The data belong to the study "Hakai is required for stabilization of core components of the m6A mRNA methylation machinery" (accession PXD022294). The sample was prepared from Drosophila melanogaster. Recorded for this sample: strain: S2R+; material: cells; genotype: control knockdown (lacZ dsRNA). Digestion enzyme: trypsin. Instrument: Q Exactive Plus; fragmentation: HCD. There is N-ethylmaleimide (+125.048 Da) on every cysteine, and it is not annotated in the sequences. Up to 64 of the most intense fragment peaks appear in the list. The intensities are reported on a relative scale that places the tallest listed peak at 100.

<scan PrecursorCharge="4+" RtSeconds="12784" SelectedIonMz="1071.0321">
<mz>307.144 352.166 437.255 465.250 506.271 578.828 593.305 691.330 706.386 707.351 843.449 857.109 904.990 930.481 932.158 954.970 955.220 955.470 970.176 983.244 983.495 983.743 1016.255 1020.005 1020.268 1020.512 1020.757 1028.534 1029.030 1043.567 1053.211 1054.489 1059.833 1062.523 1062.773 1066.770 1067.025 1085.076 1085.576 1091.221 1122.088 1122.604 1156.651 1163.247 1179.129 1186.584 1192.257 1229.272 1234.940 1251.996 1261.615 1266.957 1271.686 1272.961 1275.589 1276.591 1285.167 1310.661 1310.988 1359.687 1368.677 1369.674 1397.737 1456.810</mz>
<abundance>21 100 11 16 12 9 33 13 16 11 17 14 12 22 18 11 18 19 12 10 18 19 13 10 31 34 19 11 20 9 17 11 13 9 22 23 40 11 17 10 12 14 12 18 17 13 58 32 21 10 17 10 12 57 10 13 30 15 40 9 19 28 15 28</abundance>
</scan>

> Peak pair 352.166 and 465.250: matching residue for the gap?
The match is leucine or isoleucine (L/I): gap 113.084, residue mass 113.084.

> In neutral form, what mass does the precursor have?
4280.099 Da, calculated as (m/z − 1.00728) × 4.

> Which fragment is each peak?
y4 (506.271), y5 +S (593.305), y6 +I (706.386), y7 +H (843.449), y8 +S (930.481), y9 +L (1043.567), y10 +L (1156.651), y10(2+) (578.828), y11 +D (1271.686), y16(2+) (904.990), y20(2+) (1122.088), y21(2+) +N (1179.129), y23(2+) +PD (1285.167), y23(3+) (857.109), y25(2+) +PK (1397.737), y25(3+) (932.158), y26(3+) +N (970.176), y29(3+) +DTF (1091.221), y31(3+) +TD (1163.247), y32(3+) +S (1192.257), y33(3+) +Q (1234.940), y34(3+) +N (1272.961), y35(3+) +I (1310.661), y35(4+) (983.244), y36(3+) +F (1359.687), y36(4+) (1020.005), b3 +GFF (352.166), b4 +I (465.250), b6 +NQ (707.351), b37(3+) (1369.674), a4 (437.255), parent-NH3(4+) (1066.770), y35(4+) 13C (983.495), y35(4+) 13C2 (983.743), parent-NH3(4+) 13C (1067.025), y35(3+) 13C (1310.988)

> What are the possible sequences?
GFFINQSTDDTFNPKPDNPSHLSHSLIDLLSHISPSFR (prob. 0.99)